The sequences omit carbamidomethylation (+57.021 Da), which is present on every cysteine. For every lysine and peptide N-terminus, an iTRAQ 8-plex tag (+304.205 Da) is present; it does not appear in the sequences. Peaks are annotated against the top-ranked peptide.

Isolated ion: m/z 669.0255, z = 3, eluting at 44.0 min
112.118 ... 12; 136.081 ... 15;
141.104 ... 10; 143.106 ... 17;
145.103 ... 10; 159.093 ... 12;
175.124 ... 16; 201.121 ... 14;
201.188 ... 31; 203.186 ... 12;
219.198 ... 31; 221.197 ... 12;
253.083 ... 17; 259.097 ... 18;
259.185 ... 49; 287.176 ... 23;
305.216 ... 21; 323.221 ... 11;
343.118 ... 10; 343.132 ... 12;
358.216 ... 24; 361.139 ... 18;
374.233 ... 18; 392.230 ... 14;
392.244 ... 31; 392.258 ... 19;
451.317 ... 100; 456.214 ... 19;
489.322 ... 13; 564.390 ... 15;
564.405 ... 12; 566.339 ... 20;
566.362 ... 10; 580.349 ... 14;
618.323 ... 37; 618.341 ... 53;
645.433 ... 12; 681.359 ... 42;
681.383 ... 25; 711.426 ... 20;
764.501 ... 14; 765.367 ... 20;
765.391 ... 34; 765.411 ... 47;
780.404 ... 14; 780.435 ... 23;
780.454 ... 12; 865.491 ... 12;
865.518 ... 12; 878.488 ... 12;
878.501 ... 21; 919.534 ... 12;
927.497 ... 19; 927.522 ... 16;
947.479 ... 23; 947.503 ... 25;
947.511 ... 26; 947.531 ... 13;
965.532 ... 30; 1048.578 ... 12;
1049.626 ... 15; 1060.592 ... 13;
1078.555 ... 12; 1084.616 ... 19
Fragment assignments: y1 +K 451.317; y2 +D 566.339; y3 +D 681.383; y4 +V 780.435; y5 +F 927.497; b1 +S 392.244; b3 +PE 618.341; b4 +F 765.411; b5 +I 878.488; b6 +S 965.532; b6-H2O 947.511; b7-H2O 1060.592
Proposed peptide: SPEFISLFVDDK - confident
Modified residues: only the fixed ones
Precursor mass error: -24.0 ppm
Share of listed intensity explained: 30%
Cleavages seen: 10 of 11
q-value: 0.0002
Neutral mass: 2004.055 Da
Stretches of unproven order: P2-E3

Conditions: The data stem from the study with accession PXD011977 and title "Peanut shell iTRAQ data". The biological material was derived from Arachis hypogaea. The sample: run type: fraction series; material: shell; extract: high-pH reversed-phase peptide fraction; itraq channels: mixed treatment conditions. Enzymatic digestion was performed using trypsin. Instrument: TripleTOF 5600.